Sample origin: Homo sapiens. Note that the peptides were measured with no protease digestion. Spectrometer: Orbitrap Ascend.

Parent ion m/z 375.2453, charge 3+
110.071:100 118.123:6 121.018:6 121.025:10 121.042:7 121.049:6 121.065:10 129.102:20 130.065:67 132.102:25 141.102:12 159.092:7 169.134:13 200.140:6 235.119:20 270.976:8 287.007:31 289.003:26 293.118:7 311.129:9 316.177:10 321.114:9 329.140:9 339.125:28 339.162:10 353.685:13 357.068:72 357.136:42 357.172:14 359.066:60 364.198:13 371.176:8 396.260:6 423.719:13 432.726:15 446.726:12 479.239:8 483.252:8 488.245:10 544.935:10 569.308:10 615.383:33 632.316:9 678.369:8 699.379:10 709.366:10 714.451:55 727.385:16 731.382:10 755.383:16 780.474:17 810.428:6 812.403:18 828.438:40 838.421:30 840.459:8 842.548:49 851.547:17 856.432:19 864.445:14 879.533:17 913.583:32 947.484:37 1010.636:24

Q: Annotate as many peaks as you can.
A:
y(6) 714.45
y(7) 842.55
y(5) 615.38
y(8) 913.58
y(1) 132.10
y(9) 1010.64

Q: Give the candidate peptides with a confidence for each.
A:
* IPAKVVREVL [firm, 99%]

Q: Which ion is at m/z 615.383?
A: The signal at m/z 615.383 corresponds to y(5), namely the last 5 residues (VREVL), charge 1+.

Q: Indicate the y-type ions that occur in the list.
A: y1, y5, y6, y7, y8 and y9.